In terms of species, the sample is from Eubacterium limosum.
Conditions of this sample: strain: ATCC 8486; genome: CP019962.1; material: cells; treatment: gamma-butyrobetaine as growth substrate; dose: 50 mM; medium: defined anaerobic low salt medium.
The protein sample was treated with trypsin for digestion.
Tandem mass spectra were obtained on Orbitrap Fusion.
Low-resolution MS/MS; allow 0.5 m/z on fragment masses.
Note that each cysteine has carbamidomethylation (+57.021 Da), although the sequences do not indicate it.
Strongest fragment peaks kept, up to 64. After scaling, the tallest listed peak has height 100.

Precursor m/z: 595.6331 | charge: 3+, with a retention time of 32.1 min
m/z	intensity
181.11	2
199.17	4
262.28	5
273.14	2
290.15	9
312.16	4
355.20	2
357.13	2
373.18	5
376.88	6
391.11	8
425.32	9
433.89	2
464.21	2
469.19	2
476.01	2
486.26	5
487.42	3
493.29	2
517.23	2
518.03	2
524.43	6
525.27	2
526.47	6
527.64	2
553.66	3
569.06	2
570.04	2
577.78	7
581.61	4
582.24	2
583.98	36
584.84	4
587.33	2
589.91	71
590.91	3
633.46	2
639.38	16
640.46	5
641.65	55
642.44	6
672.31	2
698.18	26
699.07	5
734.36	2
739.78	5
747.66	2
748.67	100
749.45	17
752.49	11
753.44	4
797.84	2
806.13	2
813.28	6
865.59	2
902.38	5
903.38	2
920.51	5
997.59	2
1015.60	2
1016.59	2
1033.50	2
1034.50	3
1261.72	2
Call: CETITEGEILDVIHR, probability 99%
Chemical formula: C75H125N21O27S
Error: +0.0 ppm
Explained intensity: 71%
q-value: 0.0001
Observed mass: 1783.877 Da
Ion assignments:
mz,ion
290.15,b(2)
312.16,y(2)
373.18,b(3)-H2O
376.88,y(6)++
391.11,b(3)
425.32,y(3)
486.26,b(4)-H2O
524.43,y(4)
525.27,y(4) iso1
526.47,y(9)++
589.91,p-H2O+++
639.38,y(5)
640.46,y(5) iso1
641.65,y(11)++
698.18,y(12)++
734.36,b(6)
748.67,y(13)++
752.49,y(6)
753.44,y(6) iso1
806.13,b(14)++
813.28,y(14)++
865.59,y(7)
902.38,b(8)-H2O
903.38,b(8)-H2O iso1
920.51,b(8)
1033.50,b(9)